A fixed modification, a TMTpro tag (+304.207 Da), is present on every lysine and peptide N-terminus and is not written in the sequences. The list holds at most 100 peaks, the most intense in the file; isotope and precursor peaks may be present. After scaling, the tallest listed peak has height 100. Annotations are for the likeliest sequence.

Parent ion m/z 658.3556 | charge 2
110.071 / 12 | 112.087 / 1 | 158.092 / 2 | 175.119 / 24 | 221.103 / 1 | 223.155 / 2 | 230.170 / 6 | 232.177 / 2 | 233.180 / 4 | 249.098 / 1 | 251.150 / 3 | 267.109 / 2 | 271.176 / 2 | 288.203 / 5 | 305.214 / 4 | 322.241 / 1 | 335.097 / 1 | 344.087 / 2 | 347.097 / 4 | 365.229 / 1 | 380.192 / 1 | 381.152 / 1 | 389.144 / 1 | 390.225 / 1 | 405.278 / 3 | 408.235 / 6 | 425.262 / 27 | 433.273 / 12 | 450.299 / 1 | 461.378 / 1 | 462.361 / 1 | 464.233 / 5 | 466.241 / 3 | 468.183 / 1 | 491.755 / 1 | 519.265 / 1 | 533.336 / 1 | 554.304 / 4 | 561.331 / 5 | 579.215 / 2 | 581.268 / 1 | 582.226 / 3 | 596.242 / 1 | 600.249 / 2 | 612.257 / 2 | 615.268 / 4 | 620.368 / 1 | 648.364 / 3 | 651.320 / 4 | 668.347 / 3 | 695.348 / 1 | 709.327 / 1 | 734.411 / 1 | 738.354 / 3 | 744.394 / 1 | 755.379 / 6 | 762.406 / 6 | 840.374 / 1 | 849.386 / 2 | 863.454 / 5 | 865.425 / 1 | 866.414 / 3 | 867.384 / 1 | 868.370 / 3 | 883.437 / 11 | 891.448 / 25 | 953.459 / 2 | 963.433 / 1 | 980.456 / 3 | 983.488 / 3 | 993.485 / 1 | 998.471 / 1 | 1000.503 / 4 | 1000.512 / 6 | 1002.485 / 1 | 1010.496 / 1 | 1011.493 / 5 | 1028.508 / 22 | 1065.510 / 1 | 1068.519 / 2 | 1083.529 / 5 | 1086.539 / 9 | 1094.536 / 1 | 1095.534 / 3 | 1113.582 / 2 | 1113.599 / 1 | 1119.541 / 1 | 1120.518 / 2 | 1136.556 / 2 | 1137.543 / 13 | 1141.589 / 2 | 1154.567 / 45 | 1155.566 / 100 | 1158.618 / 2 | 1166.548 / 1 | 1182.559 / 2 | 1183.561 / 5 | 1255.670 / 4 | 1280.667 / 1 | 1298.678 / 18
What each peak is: imm. H at 110.071, imm. R-NH3 at 112.087, y1-NH3+ at 158.092, y1+ at 175.119, y2-NH3+ at 271.176, y2+ at 288.203, whole tag at 305.214, EHL internal at 380.192, NEH internal at 381.152, a1+ at 405.278, y3-NH3+ at 408.235, y3+ at 425.262, b1+ at 433.273, SNEH internal at 468.183, a2+ at 533.336, y4+ at 554.304, b2+ at 561.331, a3+ at 620.368, b3+ at 648.364, y5-NH3+ at 651.320, y5+ at 668.347, a4+ at 734.411, y6-NH3+ at 738.354, b4-H2O+ at 744.394, y6+ at 755.379, b4+ at 762.406, a5+ at 863.454, y7-H2O+ at 865.425, y7-NH3+ at 866.414, y7+ at 883.437, b5+ at 891.448, a6+ at 1000.512, b6-H2O+ at 1010.496, b6+ at 1028.508, a7+ at 1113.599, b7+ at 1141.589
Proposed peptide: QQSNEHLR
Estimated confidence: almost certain
Modified residues: only the fixed ones; Calculated mass: 1314.6965 Da; Share of listed intensity explained: 41%; Backbone bonds with an ion: 7 of 7; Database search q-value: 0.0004; Order taken from the database: none

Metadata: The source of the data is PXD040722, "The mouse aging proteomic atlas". The sample under study is from Mus musculus. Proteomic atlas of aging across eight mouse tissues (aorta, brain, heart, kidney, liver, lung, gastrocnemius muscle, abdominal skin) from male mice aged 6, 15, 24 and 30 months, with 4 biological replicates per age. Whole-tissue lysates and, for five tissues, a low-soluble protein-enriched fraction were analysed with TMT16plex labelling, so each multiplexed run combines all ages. Recorded for this sample: strain: C57BL/6J; genotype: wild type; mixed in run: ages 6, 15, 24 and 30 months. The digest was prepared with trypsin. MS instrument: Orbitrap Fusion Lumos.